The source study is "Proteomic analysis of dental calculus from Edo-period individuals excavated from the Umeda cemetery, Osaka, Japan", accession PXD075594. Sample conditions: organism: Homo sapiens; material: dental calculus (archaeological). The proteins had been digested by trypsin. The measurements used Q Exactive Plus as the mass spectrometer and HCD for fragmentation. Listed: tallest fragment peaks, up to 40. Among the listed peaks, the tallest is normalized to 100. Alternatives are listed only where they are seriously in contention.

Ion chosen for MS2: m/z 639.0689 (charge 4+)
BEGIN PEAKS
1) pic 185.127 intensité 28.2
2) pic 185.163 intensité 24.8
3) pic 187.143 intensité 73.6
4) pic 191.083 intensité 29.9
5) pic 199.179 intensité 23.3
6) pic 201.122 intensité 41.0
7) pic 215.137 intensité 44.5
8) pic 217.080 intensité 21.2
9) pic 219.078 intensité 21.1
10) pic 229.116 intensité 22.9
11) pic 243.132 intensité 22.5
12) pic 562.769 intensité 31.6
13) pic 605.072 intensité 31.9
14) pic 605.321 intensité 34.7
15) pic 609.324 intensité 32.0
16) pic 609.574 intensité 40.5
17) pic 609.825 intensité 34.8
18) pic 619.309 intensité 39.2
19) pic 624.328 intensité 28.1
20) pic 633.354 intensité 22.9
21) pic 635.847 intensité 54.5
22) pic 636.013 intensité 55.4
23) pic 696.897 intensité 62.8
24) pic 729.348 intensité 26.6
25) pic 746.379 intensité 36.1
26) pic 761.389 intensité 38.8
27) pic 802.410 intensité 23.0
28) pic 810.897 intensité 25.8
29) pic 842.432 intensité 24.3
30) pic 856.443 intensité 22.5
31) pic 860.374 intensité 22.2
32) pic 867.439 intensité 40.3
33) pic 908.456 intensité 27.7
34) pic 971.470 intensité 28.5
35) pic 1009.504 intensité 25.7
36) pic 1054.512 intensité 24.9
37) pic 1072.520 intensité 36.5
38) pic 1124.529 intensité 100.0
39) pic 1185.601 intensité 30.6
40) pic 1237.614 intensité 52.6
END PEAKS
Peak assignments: 624.33 y(5); 761.39 y(6); 908.46 y(7); 1009.50 y(8); 1124.53 y(9); 562.77 y(9)^2; 1237.61 y(10); 619.31 y(10)^2; 219.08 b(2); 191.08 a(2)
Putative peptide: MSQLERN[Deamidated]IETIIN[Deamidated]TFHQYSVK
Match probability: 0.45
Alternative assignments: MSQ[Deamidated]LERNIETIIN[Deamidated]TFHQYSVK, probability 0.40
The site of the modification is ambiguous.
Observed mass: 2552.246 Da